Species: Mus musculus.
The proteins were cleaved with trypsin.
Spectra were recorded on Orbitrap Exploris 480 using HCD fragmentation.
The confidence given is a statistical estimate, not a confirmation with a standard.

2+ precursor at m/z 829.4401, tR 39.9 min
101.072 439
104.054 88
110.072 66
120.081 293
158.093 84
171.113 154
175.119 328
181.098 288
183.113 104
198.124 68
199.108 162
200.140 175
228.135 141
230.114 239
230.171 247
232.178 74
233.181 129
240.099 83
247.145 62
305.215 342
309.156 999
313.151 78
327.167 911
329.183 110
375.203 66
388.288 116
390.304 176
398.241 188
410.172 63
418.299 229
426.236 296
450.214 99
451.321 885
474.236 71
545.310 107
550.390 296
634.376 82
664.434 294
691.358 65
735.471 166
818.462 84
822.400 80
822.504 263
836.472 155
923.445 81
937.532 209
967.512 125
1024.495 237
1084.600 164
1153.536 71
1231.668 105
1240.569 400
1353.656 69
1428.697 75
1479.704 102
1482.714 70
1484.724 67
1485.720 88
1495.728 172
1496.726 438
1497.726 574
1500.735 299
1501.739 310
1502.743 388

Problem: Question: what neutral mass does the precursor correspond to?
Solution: Taking the proton mass 1.00728 off the m/z and then multiplying by 2 gives 1656.866 Da.

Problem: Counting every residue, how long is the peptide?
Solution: 12 residues.

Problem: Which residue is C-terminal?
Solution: That is arginine (R).

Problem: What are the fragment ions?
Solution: 175.119: y1 +R | 450.214: y4 +SGM | 691.358: y6 +LQ | 822.400: y7 +M | 923.445: y8 +T | 1024.495: y9 +T | 1153.536: y10 +E | 1240.569: y11 +S | 418.299: b1 +[TMTpro]-I | 634.376: b3 +SE | 836.472: b5 +TT | 967.512: b6 +M | 158.093: y1-NH3 | 818.462: b5-H2O | 390.304: a1 | 101.072: imm Q | 104.054: imm M | 305.215: intact tag

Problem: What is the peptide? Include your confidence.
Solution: [TMTpro]-ISETTMLQSGMR
How sure: 99%
Competing matches: n/a